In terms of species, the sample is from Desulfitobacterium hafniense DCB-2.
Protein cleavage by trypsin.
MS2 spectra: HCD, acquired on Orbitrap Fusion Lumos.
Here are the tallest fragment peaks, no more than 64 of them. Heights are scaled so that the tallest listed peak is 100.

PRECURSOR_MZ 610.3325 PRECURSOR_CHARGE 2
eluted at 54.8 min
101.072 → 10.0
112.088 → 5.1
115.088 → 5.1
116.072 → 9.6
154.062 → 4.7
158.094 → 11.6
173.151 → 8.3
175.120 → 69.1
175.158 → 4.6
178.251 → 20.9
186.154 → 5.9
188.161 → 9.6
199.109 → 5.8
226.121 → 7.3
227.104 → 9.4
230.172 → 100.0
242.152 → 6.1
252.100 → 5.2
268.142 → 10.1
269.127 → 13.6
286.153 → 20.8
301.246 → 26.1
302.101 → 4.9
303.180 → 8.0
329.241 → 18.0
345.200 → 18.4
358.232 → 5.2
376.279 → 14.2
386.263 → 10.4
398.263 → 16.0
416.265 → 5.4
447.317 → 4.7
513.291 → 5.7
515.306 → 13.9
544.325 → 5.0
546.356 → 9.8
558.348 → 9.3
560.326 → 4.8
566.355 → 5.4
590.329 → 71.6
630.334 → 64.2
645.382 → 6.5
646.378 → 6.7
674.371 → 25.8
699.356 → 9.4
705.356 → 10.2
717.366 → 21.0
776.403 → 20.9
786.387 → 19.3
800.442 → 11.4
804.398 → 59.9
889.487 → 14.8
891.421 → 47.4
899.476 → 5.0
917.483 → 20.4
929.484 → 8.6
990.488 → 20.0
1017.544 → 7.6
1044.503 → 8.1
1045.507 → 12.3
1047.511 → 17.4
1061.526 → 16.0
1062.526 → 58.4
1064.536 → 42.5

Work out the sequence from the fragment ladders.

Neutral mass 1218.650 Da (precursor m/z 610.3325, 2+).

From a start of water plus a proton (19.018), the y ions read from the C-terminal end:
y1 175.120: +156.102 = R
y2 303.180: +128.060 = Q
y3 416.265: +113.085 = L/I
y5 590.329: +174.064 = a gap consistent with S + S
y6 705.356: +115.027 = D
y 891.421: +186.065 = possibly W, or A + D, or E + G
Last y -> MH+ (whole peptide): 328.24 = V with the terminal +229.16

Start at 1.007 (a proton) and follow the b series from the N-terminus:
b1 329.241: +328.234 = V with the terminal +229.16
b2 386.263: +57.022 = G
b3 515.306: +129.043 = E
b4 630.334: +115.028 = D
b5 717.366: +87.032 = S
b6 804.398: +87.032 = S
b7 917.483: +113.085 = L/I
The gap from the last b ion to the whole peptide (MH+, less water) is 284.16, which corresponds to possibly Q + R

Match = [TMT6plex]-VGEDSSLQR, mass (calc.) = 1218.641 Da. The masses do not tell L from I, so that choice is not read from the ladders.

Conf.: 0.99
Assigned peaks: intact tag (230.172), y5 (590.329), y1 (175.120), b4 (630.334), b6 (804.398), y8 (891.421), a1 (301.246), b5 (717.366), a6 (776.403), y2-NH3 (286.153), b7 (917.483), b6-H2O (786.387), b1 (329.241), a7 (889.487), b3 (515.306), y1-NH3 (158.094), b2 (386.263), y6 (705.356), imm(Q) (101.072), b5-H2O (699.356), y2 (303.180), int(LQ) (242.152), y3 (416.265), imm(R-NH3) (112.088), b7-H2O (899.476), int(GED) (302.101)